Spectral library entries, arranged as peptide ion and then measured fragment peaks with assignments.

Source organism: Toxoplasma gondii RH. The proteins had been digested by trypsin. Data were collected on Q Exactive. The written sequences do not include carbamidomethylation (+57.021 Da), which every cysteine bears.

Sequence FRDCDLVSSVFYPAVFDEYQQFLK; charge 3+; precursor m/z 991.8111
219.15	10	?
233.13	8	int. YP-CO
240.17	8	?
256.13	15	?
257.13	11	int. QQ
260.20	12	y2+
261.12	13	int. YP
268.17	44	y4++
283.14	15	?
292.13	11	int. YQ
332.16	14	int. YPA
387.17	7	?
387.24	7	?
392.15	9	int. FDE
404.18	11	?
407.27	21	y3+
415.24	9	int. PAVF
420.19	9	int. YQQ
439.71	11	?
453.71	15	b7++
517.32	8	y4-H2O+
518.31	9	?
522.73	15	?
530.26	18	int. PAVFD
535.33	22	y4+
581.27	9	b10-H2O++
645.38	7	?
646.36	10	y5-NH3+
659.31	9	int. PAVFDE
663.39	18	y5+
694.26	42	b5+
742.88	9	y12++
807.35	49	b6+
811.32	12	?
822.37	11	?
826.45	29	y6+
878.43	11	?
906.41	31	b7+
950.42	13	?
955.49	32	y7+
958.39	9	?
963.39	11	?
975.43	14	b8-H2O+
993.44	8	b8+
1052.49	10	?
1062.47	61	b9-H2O+
1070.52	43	y8+
1078.48	11	?
1080.48	41	b9+
1151.56	40	a10+
1179.55	61	b10+
1217.59	73	y9+
1225.54	11	?
1298.63	42	a11+
1316.66	32	y10+
1326.62	72	b11+
1387.69	19	y11+
1389.68	10	?
1461.69	64	a12+
1467.71	8	y12-NH3+
1484.75	100	y12+
1489.68	58	b12+
1647.80	9	y13+
1648.82	11	?
Conf.: 99%

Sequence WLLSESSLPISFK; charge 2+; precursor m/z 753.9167
110.07	35	?
119.05	9	?
120.08	97	Imm-F
129.07	7	?
129.10	67	y1-H2O+
130.07	26	?
130.09	18	y1-NH3+
132.08	8	?
133.04	12	?
136.08	100	?
141.10	7	?
147.11	25	y1+
159.08	7	?
159.09	47	Imm-W
170.06	8	?
173.13	9	?
175.12	19	?
183.11	9	?
183.15	10	?
185.17	10	?
187.09	10	?
197.13	7	?
199.11	13	?
199.18	10	?
200.14	19	?
201.12	13	?
207.11	7	?
211.15	8	?
213.16	7	?
226.12	10	?
226.15	10	?
227.10	29	?
227.15	10	?
233.13	6	?
244.17	36	?
246.16	11	?
255.15	46	?
272.18	92	a2+
283.14	13	?
289.10	9	?
294.18	8	?
298.18	8	int. SLP
299.14	9	?
300.17	44	b2+
340.19	16	?
381.22	19	y3+
432.71	7	?
468.22	9	?
554.28	7	?
560.28	12	?
581.28	10	?
591.35	65	y5+
659.35	8	?
701.35	13	?
791.48	8	y7+
822.42	8	?
864.43	12	?
878.50	17	y8+
907.46	12	?
935.45	26	?
1007.54	10	y9+
1094.58	23	y10+
1161.55	12	?
1207.66	20	y11+
Conf.: 99%

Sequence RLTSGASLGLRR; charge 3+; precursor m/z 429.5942
110.07	36	?
112.09	29	Imm-R-NH3
115.09	12	?
120.08	30	?
129.10	64	?
136.08	36	?
147.11	9	?
157.11	11	y1-H2O+
159.08	8	int. AS
173.13	21	?
175.12	100	y1+
183.15	22	?
209.97	26	?
423.59	12	precursor-H2O+++
423.92	37	precursor-NH3+++
424.26	12	?
484.30	92	y4-NH3+
501.33	24	y4+
509.30	27	y10++
515.30	49	b5+
556.83	10	b11++
558.34	12	a6+
565.84	31	y11++
586.33	36	b6+
597.39	28	y5-NH3+
655.35	22	b7-H2O+
656.34	10	b7-NH3+
673.36	47	b7+
684.42	12	y6-NH3+
Conf.: 99%

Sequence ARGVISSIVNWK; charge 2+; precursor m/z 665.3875
92.02	7	?
101.07	17	?
102.06	10	?
110.07	46	?
120.08	39	?
127.09	8	?
129.07	9	?
129.10	97	y1-H2O+
130.07	10	?
130.09	29	y1-NH3+
132.08	9	?
133.04	8	?
136.08	61	?
147.11	39	y1+
158.09	9	?
159.09	100	Imm-W
164.11	7	?
173.13	7	?
174.16	8	?
175.12	30	?
178.05	9	?
183.11	9	?
201.12	12	?
209.10	8	?
210.03	22	?
226.12	8	?
229.12	17	?
235.12	9	?
244.17	9	?
246.16	8	?
253.09	8	?
273.14	17	?
298.15	9	?
316.17	8	y2-NH3+
324.19	13	?
325.15	7	?
333.19	39	y2+
342.13	9	?
343.16	29	?
430.21	15	y3-NH3+
438.23	8	?
439.22	12	?
447.24	21	y3+
497.32	8	b5+
546.30	9	y4+
560.28	30	?
633.30	7	?
638.40	12	?
648.35	8	?
653.37	7	b7-H2O+
656.88	8	precursor-NH3++
659.35	13	?
671.38	20	b7+
672.38	7	?
673.38	8	?
756.48	22	a8+
775.40	11	?
779.41	13	?
784.47	40	b8+
855.54	27	a9+
856.54	7	?
883.54	29	b9+
969.58	7	a10+
997.58	46	b10+
Conf.: 99%